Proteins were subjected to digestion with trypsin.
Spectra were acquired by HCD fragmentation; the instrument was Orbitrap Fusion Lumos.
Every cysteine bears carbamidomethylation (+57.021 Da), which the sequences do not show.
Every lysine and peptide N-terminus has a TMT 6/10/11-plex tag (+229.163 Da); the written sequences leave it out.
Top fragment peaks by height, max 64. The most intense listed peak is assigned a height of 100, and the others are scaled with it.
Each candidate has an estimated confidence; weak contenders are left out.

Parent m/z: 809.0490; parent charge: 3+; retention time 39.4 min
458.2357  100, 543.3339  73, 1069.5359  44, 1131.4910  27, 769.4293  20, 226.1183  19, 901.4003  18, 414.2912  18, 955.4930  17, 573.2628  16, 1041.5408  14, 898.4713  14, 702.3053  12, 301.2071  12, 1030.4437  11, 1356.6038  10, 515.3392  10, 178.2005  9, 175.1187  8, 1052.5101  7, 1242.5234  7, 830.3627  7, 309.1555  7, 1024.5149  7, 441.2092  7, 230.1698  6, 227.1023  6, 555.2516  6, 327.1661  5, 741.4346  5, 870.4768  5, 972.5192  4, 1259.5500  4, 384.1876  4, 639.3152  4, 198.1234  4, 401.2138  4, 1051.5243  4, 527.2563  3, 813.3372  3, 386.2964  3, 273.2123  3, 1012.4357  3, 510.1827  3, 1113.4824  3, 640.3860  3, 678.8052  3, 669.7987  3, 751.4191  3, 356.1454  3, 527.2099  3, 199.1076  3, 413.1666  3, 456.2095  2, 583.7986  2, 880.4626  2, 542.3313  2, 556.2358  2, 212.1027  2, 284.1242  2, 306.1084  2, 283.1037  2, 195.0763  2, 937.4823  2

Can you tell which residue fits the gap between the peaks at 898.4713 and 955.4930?
The step is 57.0217; glycine (G) has residue mass 57.0215 and matches it.

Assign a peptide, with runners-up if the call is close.
ALEPEEGNPQTEAQEN[Deamidated]GPER [99%]

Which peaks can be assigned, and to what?
y1 (175.12), int. PQ-CO (198.12), int. EP-CO (199.11), int. NP (212.10), int. PQ (226.12), int. EP (227.10), cleaved tag (230.17), a1 (273.21), int. GPE (284.12), b1 (301.21), int. PQT-H2O (309.16), int. PQT (327.17), int. EPE (356.15), y3-NH3 (384.19), a2 (386.30), y3 (401.21), int. PEEG (413.17), b2 (414.29), y4-NH3 (441.21), int. PQTE (456.21), y4 (458.24), a3 (515.34), int. PEEGN (527.21), b3 (543.33), y5-H2O (555.25), y5-NH3 (556.24), y5 (573.26), b4 (640.39), y12-H2O++ (669.80), y12++ (678.81), y6 (702.31), a5 (741.43), b5-H2O (751.42), b5 (769.43), y7-NH3 (813.34), y7 (830.36), a6 (870.48), b6-H2O (880.46), b6 (898.47), y8 (901.40), b7-H2O (937.48), b7 (955.49), y9-H2O (1012.44), y9 (1030.44), a8 (1041.54), b8-H2O (1051.52), b8-NH3 (1052.51), b8 (1069.54), y10-H2O (1113.48), y10 (1131.49), y11-NH3 (1242.52), y11 (1259.55), y12 (1356.60)

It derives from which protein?
17S U2 SnRNP complex component HTATSF1 (Htatsf1, Q8BGC0), residues 481 to 500.

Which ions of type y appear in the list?
y1, y3, y4, y5, y6, y7, y8, y9, y10, y11 and y12.